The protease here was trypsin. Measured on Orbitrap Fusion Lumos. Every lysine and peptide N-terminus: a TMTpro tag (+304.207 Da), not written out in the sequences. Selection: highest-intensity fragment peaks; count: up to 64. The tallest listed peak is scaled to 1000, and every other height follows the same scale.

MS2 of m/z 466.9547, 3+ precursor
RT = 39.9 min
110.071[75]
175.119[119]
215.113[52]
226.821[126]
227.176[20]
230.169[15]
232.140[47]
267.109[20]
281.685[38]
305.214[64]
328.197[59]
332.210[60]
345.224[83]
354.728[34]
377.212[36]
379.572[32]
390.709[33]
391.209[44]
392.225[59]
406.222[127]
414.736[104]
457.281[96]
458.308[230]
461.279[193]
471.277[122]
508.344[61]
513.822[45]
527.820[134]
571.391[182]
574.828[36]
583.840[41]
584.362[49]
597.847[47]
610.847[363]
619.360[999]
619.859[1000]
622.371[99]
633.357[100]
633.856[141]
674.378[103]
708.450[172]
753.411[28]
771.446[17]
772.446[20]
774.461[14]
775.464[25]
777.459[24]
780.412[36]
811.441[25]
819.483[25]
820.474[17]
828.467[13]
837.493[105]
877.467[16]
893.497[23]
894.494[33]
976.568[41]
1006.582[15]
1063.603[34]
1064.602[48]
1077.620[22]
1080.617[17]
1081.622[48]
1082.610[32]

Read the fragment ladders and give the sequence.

The precursor sits at m/z 466.9547 with charge 3+, so the neutral mass is 1397.842 Da.

With water plus a proton (19.018) as the starting point, the y ladder from the C-terminus reads:
y1 175.119: +156.101 = R
y2 232.140: +57.021 = G
y3 345.224: +113.084 = L/I
y4 458.308: +113.084 = L/I
y5 571.391: +113.083 = L/I
y6 708.450: +137.059 = H
y7 837.493: +129.043 = E
What remains between the final y ion and the whole peptide (MH+)? 561.36 = a gap that fits R + T, after taking off the terminal +304.21 (order open)

Sequence with mass gaps: <gap 561.36>EHLLLGR. Each L may be isoleucine.

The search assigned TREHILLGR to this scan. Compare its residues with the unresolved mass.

561.36 = [TMTpro]-TR (calculated 561.356)
Whole peptide: calculated 1397.843 Da, measured 1397.842.

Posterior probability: 99%
Matched peaks:
ion	m/z
imm(H)	110.071
y_1+	175.119
y_2-NH3+	215.113
y_2+	232.140
b_2++	281.685
cleaved tag	305.214
y_3-NH3+	328.197
y_3+	345.224
y_6++	354.728
b_4-NH3++	406.222
b_4++	414.736
y_4+	458.308
prec-NH3+++	461.279
b_5++	471.277
b_6++	527.820
y_5+	571.391
b_7++	584.362
b_3-NH3+	674.378
y_6+	708.450
b_4-NH3+	811.441
y_7-H2O+	819.483
y_7-NH3+	820.474
b_4+	828.467
y_7+	837.493
y_8-NH3+	976.568